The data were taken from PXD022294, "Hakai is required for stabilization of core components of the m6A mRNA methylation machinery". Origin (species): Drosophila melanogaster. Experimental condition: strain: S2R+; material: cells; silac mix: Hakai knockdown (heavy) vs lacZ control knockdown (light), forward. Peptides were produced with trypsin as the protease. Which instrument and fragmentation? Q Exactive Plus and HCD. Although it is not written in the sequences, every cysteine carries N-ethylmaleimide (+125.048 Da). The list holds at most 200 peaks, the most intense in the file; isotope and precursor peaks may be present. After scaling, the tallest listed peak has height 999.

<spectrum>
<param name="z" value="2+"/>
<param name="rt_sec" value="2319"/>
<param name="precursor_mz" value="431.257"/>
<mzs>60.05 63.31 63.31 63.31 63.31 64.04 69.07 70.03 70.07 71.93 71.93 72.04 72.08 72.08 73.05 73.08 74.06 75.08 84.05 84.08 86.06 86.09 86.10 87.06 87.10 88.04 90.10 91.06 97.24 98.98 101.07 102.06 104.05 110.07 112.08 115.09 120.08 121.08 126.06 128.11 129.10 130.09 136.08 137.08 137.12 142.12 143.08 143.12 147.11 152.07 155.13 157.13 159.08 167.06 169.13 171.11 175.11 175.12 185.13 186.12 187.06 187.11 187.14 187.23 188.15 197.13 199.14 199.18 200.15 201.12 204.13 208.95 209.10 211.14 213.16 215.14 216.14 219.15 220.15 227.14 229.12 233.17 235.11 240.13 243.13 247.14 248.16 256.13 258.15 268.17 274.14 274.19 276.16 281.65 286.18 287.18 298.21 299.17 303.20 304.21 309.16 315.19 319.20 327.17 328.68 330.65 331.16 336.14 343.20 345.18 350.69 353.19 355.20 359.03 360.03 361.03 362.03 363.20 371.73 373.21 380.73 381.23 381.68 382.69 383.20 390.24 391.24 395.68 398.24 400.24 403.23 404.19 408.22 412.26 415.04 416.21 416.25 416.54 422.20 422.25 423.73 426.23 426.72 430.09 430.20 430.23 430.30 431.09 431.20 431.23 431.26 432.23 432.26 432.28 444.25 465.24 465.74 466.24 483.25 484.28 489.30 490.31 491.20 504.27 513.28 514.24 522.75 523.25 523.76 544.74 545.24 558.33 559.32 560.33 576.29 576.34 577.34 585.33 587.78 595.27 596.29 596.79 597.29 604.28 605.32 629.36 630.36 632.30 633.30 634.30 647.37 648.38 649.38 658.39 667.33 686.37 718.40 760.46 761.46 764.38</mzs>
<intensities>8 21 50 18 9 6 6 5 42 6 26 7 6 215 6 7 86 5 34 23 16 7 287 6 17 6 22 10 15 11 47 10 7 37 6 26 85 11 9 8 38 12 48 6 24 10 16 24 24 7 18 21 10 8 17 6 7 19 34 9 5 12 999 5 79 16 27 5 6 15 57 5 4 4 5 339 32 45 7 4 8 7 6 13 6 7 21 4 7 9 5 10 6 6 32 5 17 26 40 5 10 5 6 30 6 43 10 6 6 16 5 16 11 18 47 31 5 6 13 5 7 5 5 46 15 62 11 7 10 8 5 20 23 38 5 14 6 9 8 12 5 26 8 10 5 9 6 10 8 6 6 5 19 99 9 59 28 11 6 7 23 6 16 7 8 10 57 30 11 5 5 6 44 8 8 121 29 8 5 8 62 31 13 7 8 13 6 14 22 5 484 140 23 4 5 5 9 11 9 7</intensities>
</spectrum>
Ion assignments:
147.11	y1+
204.13	y2+
303.20	y3+
390.24	y4+
489.30	y5+
576.34	y6+
647.37	y7+
760.46	y8+
380.73	y8++
215.14	b2+
286.18	b3+
373.21	b4+
129.10	y1-H2O+
130.09	y1-NH3+
186.12	y2-H2O+
187.11	y2-NH3+
558.33	y6-H2O+
629.36	y7-H2O+
315.19	y7-H2O++
371.73	y8-H2O++
197.13	b2-H2O+
268.17	b3-H2O+
355.20	b4-H2O+
74.06	a1+
187.14	a2+
422.25	precursor-H2O++
157.13	LA-CO internal
159.08	AS internal
185.13	LA internal
240.13	ASV-H2O internal
256.13	SVS-H2O internal
258.15	ASV internal
274.14	SVS internal
343.20	VSVG internal
345.18	ASVS internal
60.05	S immonium
72.08	V immonium
84.08	K-NH3 immonium
86.10	L/I immonium
73.08	V immonium isotope
87.10	L/I immonium isotope
188.15	a2+ isotope
216.14	b2+ isotope
287.18	b3+ isotope
304.21	y3+ isotope
381.23	y8++ isotope
391.24	y4+ isotope
490.31	y5+ isotope
577.34	y6+ isotope
630.36	y7-H2O+ isotope
648.38	y7+ isotope
649.38	y7+ 2nd isotope
761.46	y8+ isotope
Shortlist:
  TLASVSVGK	99%
PTMs: none
Monoisotopic mass: 860.4967 Da
Cleavages seen: 8 of 8
From protein: RE73736p (spoon, Q7KVW1)
Taxon: Drosophila melanogaster